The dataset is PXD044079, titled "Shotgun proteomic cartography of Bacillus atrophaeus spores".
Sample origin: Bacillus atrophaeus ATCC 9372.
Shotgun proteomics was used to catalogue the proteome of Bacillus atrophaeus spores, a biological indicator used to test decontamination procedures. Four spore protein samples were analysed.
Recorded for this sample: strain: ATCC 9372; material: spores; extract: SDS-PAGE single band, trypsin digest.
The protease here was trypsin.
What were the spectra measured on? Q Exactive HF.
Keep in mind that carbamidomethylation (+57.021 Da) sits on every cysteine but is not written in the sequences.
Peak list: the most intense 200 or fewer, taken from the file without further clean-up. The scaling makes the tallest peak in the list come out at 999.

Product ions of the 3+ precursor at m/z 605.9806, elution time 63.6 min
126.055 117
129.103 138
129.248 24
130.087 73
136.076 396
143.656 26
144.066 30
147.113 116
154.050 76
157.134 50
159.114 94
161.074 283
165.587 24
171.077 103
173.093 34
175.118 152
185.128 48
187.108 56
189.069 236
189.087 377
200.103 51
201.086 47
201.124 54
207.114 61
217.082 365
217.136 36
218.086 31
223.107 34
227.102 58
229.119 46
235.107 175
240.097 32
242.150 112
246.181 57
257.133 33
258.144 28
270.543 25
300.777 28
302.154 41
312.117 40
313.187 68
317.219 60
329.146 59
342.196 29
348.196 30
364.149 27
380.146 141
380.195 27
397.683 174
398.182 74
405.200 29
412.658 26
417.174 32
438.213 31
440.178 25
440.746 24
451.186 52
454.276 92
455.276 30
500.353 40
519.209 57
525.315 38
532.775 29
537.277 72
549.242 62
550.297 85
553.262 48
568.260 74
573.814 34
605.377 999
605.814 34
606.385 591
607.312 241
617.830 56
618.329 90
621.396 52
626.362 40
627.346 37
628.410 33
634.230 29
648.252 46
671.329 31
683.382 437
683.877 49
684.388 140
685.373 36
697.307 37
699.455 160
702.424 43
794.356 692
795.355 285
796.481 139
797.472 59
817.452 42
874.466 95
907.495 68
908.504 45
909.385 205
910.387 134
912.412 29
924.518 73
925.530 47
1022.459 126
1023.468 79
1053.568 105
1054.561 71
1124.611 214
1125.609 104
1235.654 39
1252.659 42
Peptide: SEYALQAEQLGTAHAVK 99%
Formula: C79H126N22O27; Theoretical neutral mass: 1814.9163 Da; Precursor error: +2.0 ppm; Share of listed intensity explained: 33%; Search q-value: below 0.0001; Taxon: Bacillus atrophaeus; Precursor neutral mass: 1814.920 Da; Residues the ladder does not order: S1-E2, Q9-L10
What each peak is: 129.103: y1-H2O, 130.087: y1-NH3, 136.076: immonium Y, 147.113: y1, 159.114: y3++, 189.087: a2, 217.082: b2, 218.086: b2 iso1, 246.181: y2, 313.187: int(ALQ), 317.219: y3, 329.146: int(QAE), 342.196: y7++, 364.149: int(EYA), 380.146: b3, 451.186: b4, 454.276: y4, 455.276: y4 iso1, 525.315: y5, 617.830: y12-H2O++, 618.329: y12-NH3++, 626.362: y6, 683.382: y7, 684.388: y7 iso1, 907.495: y9-NH3, 908.504: y9-NH3 iso1, 924.518: y9, 1053.568: y10, 1124.611: y11, 1125.609: y11 iso1, 1235.654: y12-NH3, 1252.659: y12
Apparently also in the isolation window: GMLDPEYEEK, 2+, precursor 605.77. Ions: 189.069: b2, 302.154: b3, 405.200: y3, 568.260: y4, 697.307: y5, 794.356: y6, 909.385: y7